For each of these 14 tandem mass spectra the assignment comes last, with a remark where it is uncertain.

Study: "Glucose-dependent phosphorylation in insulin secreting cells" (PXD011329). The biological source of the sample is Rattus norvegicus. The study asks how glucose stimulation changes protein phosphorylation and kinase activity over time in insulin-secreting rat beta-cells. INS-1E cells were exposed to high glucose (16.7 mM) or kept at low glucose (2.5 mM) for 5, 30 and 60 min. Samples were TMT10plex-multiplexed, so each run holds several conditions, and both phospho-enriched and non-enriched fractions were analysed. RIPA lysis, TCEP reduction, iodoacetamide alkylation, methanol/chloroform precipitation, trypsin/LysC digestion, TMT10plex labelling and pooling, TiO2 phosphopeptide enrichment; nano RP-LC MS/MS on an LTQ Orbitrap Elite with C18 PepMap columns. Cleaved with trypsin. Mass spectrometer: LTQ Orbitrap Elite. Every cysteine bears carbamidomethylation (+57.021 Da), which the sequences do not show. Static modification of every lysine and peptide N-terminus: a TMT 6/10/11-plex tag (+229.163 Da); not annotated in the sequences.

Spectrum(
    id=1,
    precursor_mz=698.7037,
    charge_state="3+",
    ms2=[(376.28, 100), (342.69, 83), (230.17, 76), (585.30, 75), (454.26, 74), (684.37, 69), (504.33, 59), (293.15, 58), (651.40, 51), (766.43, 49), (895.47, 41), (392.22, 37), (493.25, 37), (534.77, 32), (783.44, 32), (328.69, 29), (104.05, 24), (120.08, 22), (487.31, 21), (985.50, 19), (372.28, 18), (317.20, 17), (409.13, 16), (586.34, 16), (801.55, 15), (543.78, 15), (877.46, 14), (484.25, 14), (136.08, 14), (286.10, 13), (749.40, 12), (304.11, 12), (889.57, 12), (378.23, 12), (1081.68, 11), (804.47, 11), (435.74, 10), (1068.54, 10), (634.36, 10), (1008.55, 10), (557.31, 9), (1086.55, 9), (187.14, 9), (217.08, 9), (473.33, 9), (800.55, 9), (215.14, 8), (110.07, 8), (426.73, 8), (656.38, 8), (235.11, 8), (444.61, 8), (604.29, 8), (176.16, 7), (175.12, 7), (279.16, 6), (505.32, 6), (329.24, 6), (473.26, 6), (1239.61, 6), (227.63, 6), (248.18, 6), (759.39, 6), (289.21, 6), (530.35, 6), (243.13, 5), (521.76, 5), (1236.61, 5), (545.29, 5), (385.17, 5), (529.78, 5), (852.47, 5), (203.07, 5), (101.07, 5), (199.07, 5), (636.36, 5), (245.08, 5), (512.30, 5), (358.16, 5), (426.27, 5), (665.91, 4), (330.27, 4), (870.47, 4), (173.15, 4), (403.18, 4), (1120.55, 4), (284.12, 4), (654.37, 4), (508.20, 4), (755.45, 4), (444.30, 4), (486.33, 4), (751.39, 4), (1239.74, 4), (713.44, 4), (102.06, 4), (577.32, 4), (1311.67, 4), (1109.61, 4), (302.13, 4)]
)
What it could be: {"SHMVVSDTLEDFQK": 0.99}
Precursor error: +1.1 ppm
Explained peaks: 376.28 = y1 +K | 504.33 = y2 +Q | 651.40 = y3 +F | 766.43 = y4 +D | 895.47 = y5 +E | 1008.55 = y6 +L | 1109.61 = y7 +T | 1311.67 = y9 +SD | 317.20 = b1 +S | 454.26 = b2 +H | 227.63 = b2^2 | 585.30 = b3 +M | 293.15 = b3^2 | 684.37 = b4 +V | 342.69 = b4^2 | 783.44 = b5 +V | 392.22 = b5^2 | 870.47 = b6 +S | 435.74 = b6^2 | 985.50 = b7 +D | 493.25 = b7^2 | 1086.55 = b8 +T | 543.78 = b8^2 | 486.33 = y2-H2O | 487.31 = y2-NH3 | 749.40 = y4-NH3 | 877.46 = y5-H2O | 852.47 = b6-H2O | 426.73 = b6-H2O^2 | 484.25 = b7-H2O^2 | 1068.54 = b8-H2O | 534.77 = b8-H2O^2 | 289.21 = a1 | 426.27 = a2 | 557.31 = a3 | 656.38 = a4 | 755.45 = a5 | 187.14 = internal TL-CO | 199.07 = internal DT-H2O | 203.07 = internal SD | 215.14 = internal TL | 217.08 = internal DT | 243.13 = internal LE | 245.08 = internal ED | 284.12 = internal VSD-H2O | 286.10 = internal SDT-H2O | 302.13 = internal VSD | 304.11 = internal SDT | 358.16 = internal LED | 403.18 = internal VSDT | 101.07 = imm Q | 102.06 = imm E | 104.05 = imm M | 110.07 = imm H | 120.08 = imm F | 230.17 = tag ion

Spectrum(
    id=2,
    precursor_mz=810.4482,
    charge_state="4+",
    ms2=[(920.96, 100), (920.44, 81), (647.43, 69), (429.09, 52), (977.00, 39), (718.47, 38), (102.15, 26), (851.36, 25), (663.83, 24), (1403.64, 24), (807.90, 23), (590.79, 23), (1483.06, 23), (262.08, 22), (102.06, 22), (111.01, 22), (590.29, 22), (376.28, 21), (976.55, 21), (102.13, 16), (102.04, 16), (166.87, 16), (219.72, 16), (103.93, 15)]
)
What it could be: {"NDANPETHAFVTSPEIVTALAIAGTLK": 0.90}
Precursor error: -0.4 ppm
Explained peaks: 376.28 = y1 +K | 647.43 = y4 +GTL | 718.47 = y5 +A | 590.29 = b9^2 | 663.83 = b10^2 +F | 920.44 = b15^2 | 977.00 = b16^2 +I | 590.79 = b9^2 isotope

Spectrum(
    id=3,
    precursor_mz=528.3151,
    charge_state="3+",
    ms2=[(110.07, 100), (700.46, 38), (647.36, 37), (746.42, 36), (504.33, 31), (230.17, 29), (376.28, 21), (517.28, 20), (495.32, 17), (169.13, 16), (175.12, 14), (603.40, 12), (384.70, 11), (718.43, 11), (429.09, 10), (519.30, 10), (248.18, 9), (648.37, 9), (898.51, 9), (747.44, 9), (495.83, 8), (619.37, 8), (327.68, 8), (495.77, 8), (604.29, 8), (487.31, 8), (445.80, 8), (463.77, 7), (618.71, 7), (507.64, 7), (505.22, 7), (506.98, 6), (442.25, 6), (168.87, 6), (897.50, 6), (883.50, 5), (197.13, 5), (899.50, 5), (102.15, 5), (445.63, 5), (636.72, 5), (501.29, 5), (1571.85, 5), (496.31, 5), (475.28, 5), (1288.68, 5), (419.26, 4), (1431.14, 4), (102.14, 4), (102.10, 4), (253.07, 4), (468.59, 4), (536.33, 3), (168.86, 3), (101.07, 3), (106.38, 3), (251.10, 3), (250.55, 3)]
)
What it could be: {"STTQVHPVQK": 0.99}
Precursor error: -0.6 ppm
Explained peaks: 376.28 = y1 +K | 504.33 = y2 +Q | 603.40 = y3 +V | 700.46 = y4 +P | 419.26 = y5^2 +H | 519.30 = b3 +STT | 647.36 = b4 +Q | 746.42 = b5 +V | 883.50 = b6 +H | 442.25 = b6^2 | 487.31 = y2-NH3 | 501.29 = b3-H2O | 718.43 = a5 | 169.13 = internal PV-CO | 197.13 = internal PV | 101.07 = imm Q | 110.07 = imm H | 230.17 = tag ion

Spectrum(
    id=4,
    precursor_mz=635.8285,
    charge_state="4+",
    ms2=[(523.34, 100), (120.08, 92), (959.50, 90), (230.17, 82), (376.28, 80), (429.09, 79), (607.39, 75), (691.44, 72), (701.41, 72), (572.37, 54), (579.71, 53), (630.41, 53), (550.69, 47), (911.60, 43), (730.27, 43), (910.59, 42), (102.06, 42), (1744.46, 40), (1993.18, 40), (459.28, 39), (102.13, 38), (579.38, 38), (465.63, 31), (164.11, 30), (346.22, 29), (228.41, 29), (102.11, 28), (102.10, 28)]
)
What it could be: {"QTLEEELFGNNEESPAFK": 0.90}
Precursor error: +0.0 ppm
Explained peaks: 376.28 = y1 +K | 523.34 = y2 +F | 691.44 = y4 +PA | 346.22 = y4^2 | 459.28 = b2 +QT | 572.37 = b3 +L | 701.41 = b4 +E | 959.50 = b6 +EE | 102.06 = imm E | 120.08 = imm F | 230.17 = tag ion

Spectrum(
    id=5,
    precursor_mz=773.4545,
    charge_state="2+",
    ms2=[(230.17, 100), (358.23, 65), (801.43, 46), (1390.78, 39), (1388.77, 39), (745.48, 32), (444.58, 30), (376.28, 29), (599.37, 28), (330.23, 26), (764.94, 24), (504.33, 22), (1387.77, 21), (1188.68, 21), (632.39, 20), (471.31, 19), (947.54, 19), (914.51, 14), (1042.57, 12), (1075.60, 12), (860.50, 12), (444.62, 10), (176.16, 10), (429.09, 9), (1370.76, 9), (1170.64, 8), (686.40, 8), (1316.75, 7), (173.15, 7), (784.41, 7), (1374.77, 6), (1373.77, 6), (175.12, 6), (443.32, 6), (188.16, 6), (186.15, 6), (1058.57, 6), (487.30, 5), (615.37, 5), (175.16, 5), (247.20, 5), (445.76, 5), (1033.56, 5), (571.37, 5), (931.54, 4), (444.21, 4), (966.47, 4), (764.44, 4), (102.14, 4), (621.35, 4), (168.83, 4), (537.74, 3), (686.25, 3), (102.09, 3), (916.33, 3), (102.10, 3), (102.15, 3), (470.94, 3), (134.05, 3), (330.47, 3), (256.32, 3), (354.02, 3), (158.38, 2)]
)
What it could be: {"QLQSDLQQK": 0.99}
Precursor error: +1.1 ppm
Explained peaks: 376.28 = y1 +K | 504.33 = y2 +Q | 632.39 = y3 +Q | 745.48 = y4 +L | 860.50 = y5 +D | 947.54 = y6 +S | 1075.60 = y7 +Q | 1188.68 = y8 +L | 358.23 = b1 +Q | 471.31 = b2 +L | 599.37 = b3 +Q | 686.40 = b4 +S | 801.43 = b5 +D | 914.51 = b6 +L | 1042.57 = b7 +Q | 1170.64 = b8 +Q | 487.30 = y2-NH3 | 615.37 = y3-NH3 | 1058.57 = y7-NH3 | 784.41 = b5-NH3 | 330.23 = a1 | 443.32 = a2 | 571.37 = a3 | 764.94 = p-NH3^2 | 444.21 = internal LQSD | 230.17 = tag ion

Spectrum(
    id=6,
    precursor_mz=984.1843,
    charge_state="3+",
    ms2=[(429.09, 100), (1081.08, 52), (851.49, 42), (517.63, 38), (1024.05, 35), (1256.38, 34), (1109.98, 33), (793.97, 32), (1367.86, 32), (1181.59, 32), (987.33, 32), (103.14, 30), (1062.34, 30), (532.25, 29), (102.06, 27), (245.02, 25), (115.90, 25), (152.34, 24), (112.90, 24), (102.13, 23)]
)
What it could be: {"SKPMLETEVLDSEEGGLATIFEP": 0.60, "something else": 0.40}
Explained peaks: 793.97 = b10^2 | 851.49 = b11^2 +D | 1024.05 = b14^2 +SEE | 1081.08 = b16^2 +GG

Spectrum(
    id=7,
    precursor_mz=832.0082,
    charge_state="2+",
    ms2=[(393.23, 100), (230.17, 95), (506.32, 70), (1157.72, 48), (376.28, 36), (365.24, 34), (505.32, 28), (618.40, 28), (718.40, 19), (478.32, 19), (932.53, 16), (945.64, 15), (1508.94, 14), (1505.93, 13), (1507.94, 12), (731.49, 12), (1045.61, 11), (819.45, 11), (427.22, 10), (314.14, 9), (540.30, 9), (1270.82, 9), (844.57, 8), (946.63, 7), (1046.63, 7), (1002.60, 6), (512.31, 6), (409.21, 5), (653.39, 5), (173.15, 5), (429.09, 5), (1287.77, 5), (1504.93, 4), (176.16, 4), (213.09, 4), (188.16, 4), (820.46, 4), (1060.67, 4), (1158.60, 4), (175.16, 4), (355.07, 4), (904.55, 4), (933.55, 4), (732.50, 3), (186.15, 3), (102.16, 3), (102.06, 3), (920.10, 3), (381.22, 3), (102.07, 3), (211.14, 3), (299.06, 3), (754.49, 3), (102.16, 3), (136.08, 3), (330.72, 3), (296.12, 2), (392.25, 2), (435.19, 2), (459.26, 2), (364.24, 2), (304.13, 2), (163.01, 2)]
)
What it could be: {"YLPDTLLLEK": 0.99}
Precursor error: +0.5 ppm
Explained peaks: 376.28 = y1 +K | 505.32 = y2 +E | 618.40 = y3 +L | 731.49 = y4 +L | 844.57 = y5 +L | 393.23 = b1 +Y | 506.32 = b2 +L | 718.40 = b4 +PD | 819.45 = b5 +T | 932.53 = b6 +L | 1045.61 = b7 +L | 365.24 = a1 | 478.32 = a2 | 211.14 = internal LP | 213.09 = internal PD | 296.12 = internal PDT-H2O | 314.14 = internal PDT | 427.22 = internal LPDT | 540.30 = internal PDTLL | 102.06 = imm E | 136.08 = imm Y | 230.17 = tag ion

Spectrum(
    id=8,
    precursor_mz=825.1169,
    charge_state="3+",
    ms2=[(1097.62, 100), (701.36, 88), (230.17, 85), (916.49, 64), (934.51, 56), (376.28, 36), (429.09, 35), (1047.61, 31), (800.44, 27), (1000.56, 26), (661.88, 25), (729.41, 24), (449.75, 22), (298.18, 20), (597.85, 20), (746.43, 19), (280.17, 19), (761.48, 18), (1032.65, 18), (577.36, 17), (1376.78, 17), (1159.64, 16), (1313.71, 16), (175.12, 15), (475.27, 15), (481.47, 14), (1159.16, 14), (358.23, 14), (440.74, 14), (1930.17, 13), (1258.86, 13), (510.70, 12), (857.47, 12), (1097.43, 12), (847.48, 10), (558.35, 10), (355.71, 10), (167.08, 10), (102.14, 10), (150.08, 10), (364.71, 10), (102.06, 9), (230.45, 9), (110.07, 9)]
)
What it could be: {"QLSTSTSILTDPSLVPEQATR": 0.90}
Precursor error: +0.6 ppm
Explained peaks: 175.12 = y1 +R | 475.27 = y4 +QAT | 701.36 = y6 +PE | 1000.56 = y9 +SLV | 358.23 = b1 +Q | 558.35 = b3 +LS | 746.43 = b5 +TS | 847.48 = b6 +T | 934.51 = b7 +S | 916.49 = b7-H2O | 280.17 = internal PSL-H2O | 298.18 = internal PSL | 230.17 = tag ion

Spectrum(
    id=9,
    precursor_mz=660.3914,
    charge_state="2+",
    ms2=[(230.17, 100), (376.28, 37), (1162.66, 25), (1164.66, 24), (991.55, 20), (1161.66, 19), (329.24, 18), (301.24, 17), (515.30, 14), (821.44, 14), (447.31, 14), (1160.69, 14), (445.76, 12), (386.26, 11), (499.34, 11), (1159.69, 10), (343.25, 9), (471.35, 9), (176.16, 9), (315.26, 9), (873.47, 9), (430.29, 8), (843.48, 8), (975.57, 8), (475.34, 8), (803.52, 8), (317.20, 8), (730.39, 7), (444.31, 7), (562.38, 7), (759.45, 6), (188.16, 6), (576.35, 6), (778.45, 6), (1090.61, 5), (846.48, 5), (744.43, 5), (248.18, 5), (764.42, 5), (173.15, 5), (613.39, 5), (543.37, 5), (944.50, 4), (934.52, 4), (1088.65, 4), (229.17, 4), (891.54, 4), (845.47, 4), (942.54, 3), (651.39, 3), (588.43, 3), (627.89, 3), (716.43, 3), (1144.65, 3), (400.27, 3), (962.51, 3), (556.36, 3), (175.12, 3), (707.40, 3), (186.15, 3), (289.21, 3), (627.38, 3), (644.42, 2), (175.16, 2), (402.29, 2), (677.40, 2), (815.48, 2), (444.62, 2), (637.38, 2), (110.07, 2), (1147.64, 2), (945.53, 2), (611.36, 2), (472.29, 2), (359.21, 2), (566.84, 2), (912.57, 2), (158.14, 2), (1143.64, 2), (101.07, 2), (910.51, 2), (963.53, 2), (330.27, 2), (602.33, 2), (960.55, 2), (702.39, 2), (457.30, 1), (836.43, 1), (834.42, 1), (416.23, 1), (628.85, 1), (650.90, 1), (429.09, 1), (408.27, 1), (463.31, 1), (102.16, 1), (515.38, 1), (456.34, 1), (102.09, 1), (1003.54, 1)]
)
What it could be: {"VGLGGMEAK": 0.99}
Precursor error: -0.2 ppm
Explained peaks: 376.28 = y1 +K | 447.31 = y2 +A | 576.35 = y3 +E | 707.40 = y4 +M | 764.42 = y5 +G | 821.44 = y6 +G | 934.52 = y7 +L | 991.55 = y8 +G | 329.24 = b1 +V | 386.26 = b2 +G | 499.34 = b3 +L | 556.36 = b4 +G | 613.39 = b5 +G | 744.43 = b6 +M | 873.47 = b7 +E | 944.50 = b8 +A | 430.29 = y2-NH3 | 301.24 = a1 | 471.35 = a3 | 716.43 = a6 | 845.47 = a7 | 651.39 = p-H2O^2 | 230.17 = tag ion

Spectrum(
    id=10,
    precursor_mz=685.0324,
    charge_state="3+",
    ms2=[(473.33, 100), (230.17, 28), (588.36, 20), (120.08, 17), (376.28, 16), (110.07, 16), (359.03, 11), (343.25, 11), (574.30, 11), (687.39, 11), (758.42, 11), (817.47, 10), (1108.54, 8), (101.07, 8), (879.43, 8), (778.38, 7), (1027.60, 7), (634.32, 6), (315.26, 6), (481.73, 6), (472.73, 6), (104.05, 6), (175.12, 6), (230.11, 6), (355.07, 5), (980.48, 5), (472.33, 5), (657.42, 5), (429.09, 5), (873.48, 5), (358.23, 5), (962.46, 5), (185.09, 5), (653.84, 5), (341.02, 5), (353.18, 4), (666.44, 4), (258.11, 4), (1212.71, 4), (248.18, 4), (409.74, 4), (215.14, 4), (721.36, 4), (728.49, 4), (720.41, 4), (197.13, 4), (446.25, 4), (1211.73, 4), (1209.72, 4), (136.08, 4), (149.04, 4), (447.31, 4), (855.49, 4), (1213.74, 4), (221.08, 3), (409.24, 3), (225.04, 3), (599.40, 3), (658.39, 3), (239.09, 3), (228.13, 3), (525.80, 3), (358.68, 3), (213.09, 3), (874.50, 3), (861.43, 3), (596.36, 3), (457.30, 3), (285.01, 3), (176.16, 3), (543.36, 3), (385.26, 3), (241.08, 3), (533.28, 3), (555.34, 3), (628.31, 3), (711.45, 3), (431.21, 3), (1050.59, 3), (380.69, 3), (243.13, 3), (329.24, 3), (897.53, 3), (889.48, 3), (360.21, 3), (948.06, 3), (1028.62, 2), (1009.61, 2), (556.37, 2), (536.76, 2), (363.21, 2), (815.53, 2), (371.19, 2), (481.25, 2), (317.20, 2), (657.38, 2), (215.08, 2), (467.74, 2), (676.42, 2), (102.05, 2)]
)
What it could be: {"SESTSGTTQFIPDPK": 0.99}
Precursor error: -1.3 ppm
Explained peaks: 376.28 = y1 +K | 473.33 = y2 +P | 588.36 = y3 +D | 317.20 = b1 +S | 446.25 = b2 +E | 533.28 = b3 +S | 634.32 = b4 +T | 721.36 = b5 +S | 778.38 = b6 +G | 879.43 = b7 +T | 980.48 = b8 +T | 1108.54 = b9 +Q | 861.43 = b7-H2O | 962.46 = b8-H2O | 101.07 = imm Q | 102.05 = imm E | 120.08 = imm F | 230.17 = tag ion

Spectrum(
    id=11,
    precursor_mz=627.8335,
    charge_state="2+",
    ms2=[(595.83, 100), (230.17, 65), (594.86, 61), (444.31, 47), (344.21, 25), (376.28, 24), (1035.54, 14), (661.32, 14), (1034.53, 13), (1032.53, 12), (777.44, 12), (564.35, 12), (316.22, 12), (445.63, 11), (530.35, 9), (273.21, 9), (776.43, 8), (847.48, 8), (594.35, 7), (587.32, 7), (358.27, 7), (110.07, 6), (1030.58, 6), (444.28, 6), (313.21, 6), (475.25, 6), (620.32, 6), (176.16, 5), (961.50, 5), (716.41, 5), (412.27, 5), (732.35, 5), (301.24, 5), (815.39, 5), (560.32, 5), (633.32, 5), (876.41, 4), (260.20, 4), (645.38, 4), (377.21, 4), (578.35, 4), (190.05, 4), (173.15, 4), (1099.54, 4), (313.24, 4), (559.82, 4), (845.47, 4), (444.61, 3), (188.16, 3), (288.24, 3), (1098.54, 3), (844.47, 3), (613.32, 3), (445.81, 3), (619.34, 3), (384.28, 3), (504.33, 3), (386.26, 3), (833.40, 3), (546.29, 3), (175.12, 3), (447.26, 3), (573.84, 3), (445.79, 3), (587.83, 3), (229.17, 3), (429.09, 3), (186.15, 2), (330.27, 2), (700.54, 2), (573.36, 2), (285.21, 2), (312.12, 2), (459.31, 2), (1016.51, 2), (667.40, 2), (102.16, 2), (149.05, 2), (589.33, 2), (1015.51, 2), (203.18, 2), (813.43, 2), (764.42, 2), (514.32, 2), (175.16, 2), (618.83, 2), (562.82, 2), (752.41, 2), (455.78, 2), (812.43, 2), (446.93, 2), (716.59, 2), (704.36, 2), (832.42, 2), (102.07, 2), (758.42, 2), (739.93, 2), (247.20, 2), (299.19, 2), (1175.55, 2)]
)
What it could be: {"NMADAM[Oxidation]K": 0.90}
Precursor error: +0.9 ppm
Explained peaks: 376.28 = y1 +K | 344.21 = b1 +N | 475.25 = b2 +M | 546.29 = b3 +A | 661.32 = b4 +D | 732.35 = b5 +A | 358.27 = y1-H2O | 459.31 = y2-CH4SO | 530.35 = y3-CH4SO | 645.38 = y4-CH4SO | 716.41 = y5-CH4SO | 815.39 = b6-CH4SO | 316.22 = a1 | 447.26 = a2 | 704.36 = a5 | 595.83 = p-CH4SO^2 | 618.83 = p-H2O^2 | 230.17 = tag ion

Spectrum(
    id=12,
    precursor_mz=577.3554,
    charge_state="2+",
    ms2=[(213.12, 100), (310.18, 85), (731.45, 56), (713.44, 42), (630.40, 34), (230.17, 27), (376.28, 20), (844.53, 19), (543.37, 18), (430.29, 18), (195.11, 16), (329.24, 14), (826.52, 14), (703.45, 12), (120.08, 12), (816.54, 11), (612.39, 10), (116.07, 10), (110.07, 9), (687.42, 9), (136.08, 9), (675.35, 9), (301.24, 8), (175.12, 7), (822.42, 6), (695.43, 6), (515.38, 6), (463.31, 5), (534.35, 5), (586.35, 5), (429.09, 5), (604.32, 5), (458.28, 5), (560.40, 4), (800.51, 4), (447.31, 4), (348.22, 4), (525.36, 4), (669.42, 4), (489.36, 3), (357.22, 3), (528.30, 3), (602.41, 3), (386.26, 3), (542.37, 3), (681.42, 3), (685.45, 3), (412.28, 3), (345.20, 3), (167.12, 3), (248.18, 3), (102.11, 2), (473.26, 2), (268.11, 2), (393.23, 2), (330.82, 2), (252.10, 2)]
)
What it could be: {"VTISTLPPP": 0.99}
Precursor error: +0.5 ppm
Explained peaks: 116.07 = y1 +P | 213.12 = y2 +P | 310.18 = y3 +P | 329.24 = b1 +V | 430.29 = b2 +T | 543.37 = b3 +I | 630.40 = b4 +S | 731.45 = b5 +T | 844.53 = b6 +L | 195.11 = y2-H2O | 412.28 = b2-H2O | 525.36 = b3-H2O | 612.39 = b4-H2O | 713.44 = b5-H2O | 826.52 = b6-H2O | 301.24 = a1 | 515.38 = a3 | 703.45 = a5 | 816.54 = a6 | 230.17 = tag ion

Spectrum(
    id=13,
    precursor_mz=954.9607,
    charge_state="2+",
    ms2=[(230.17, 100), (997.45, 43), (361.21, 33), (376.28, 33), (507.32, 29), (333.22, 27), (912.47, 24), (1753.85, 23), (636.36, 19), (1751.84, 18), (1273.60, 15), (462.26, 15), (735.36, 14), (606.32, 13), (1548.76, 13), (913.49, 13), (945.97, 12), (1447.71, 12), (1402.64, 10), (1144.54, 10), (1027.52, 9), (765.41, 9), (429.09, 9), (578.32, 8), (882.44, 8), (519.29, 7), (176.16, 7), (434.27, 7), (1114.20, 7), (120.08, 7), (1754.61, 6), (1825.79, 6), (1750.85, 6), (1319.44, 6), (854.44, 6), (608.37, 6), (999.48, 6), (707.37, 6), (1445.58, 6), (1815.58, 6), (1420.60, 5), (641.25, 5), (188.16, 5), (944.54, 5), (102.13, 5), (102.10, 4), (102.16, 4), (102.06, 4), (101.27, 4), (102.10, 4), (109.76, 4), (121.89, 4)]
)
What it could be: {"MTGSEFDFEEMK": 0.99}
Precursor error: +0.9 ppm
Explained peaks: 376.28 = y1 +K | 507.32 = y2 +M | 636.36 = y3 +E | 765.41 = y4 +E | 912.47 = y5 +F | 361.21 = b1 +M | 462.26 = b2 +T | 519.29 = b3 +G | 606.32 = b4 +S | 735.36 = b5 +E | 882.44 = b6 +F | 997.45 = b7 +D | 333.22 = a1 | 434.27 = a2 | 707.37 = a5 | 945.97 = p-H2O^2 | 120.08 = imm F | 230.17 = tag ion

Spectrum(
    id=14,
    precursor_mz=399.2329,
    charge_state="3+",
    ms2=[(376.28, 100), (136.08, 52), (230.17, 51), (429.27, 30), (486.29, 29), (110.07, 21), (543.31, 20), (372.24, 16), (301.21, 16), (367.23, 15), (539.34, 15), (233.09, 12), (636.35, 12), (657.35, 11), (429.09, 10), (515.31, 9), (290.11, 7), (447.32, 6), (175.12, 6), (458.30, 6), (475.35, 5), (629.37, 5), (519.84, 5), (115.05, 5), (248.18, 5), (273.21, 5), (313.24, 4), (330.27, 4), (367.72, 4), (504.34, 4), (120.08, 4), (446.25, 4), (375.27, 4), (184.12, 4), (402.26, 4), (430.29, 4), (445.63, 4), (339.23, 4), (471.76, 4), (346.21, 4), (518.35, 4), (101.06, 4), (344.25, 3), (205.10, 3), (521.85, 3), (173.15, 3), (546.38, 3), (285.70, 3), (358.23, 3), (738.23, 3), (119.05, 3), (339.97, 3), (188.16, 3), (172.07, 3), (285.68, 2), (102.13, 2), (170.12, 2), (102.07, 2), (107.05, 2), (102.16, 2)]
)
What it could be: {"AAGGGNYK": 0.99}
Precursor error: +0.5 ppm
Explained peaks: 376.28 = y1 +K | 539.34 = y2 +Y | 301.21 = b1 +A | 372.24 = b2 +A | 429.27 = b3 +G | 486.29 = b4 +G | 543.31 = b5 +G | 657.35 = b6 +N | 636.35 = y3-NH3 | 273.21 = a1 | 344.25 = a2 | 515.31 = a5 | 115.05 = internal GG | 172.07 = internal GN | 136.08 = imm Y | 230.17 = tag ion